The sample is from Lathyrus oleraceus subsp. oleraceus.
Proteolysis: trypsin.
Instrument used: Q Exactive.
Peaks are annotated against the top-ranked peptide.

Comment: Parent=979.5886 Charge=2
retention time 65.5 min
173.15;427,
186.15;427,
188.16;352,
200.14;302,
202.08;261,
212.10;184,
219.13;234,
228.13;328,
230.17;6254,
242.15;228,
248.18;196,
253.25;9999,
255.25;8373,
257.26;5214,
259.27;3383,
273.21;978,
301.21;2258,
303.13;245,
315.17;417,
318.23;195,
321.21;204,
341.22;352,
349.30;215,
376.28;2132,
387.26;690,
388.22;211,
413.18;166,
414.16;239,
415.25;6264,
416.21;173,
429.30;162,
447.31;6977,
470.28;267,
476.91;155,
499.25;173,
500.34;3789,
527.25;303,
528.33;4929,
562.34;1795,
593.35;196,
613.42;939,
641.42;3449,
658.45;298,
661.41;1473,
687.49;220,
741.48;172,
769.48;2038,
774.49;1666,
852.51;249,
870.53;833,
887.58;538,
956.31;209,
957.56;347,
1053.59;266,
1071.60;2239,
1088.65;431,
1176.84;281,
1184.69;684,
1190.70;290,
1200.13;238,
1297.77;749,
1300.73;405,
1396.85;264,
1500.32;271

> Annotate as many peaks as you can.
376.28	y1 +K(tmt)
447.31	y2 +A
562.34	y3 +D
661.41	y4 +V
774.49	y5 +I
887.58	y6 +I
1088.65	y8 +SN
301.21	b1 +(tmt)-A
415.25	b2 +N
528.33	b3 +L
641.42	b4 +I
769.48	b5 +Q
870.53	b6 +T
957.56	b7 +S
1071.60	b8 +N
1184.69	b9 +I
1297.77	b10 +I
429.30	y2-H2O
1300.73	y10-NH3
852.51	b6-H2O
1053.59	b8-H2O
273.21	a1
387.26	a2
500.34	a3
613.42	a4
200.14	NL-CO internal
202.08	SN internal
228.13	NL internal
242.15	IQ internal
303.13	TSN internal
315.17	SNI internal
341.22	NLI internal
416.21	TSNI internal
230.17	cleaved tag

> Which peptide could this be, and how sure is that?
(tmt)-ANLIQTSNIIVDAK(tmt) (prob. 99%)

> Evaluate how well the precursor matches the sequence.
Referenced to the computed m/z of 979.5880, the error is +0.7 ppm.

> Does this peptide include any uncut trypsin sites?
No missed cleavages.

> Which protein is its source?
Probable N-acetyl-gamma-glutamyl-phosphate reductase, chloroplastic (KIW84_063014, A0A9D5A921, Pisum sativum), residues 232 to 245.

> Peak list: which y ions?
y1, y2, y3, y4, y5, y6 and y8.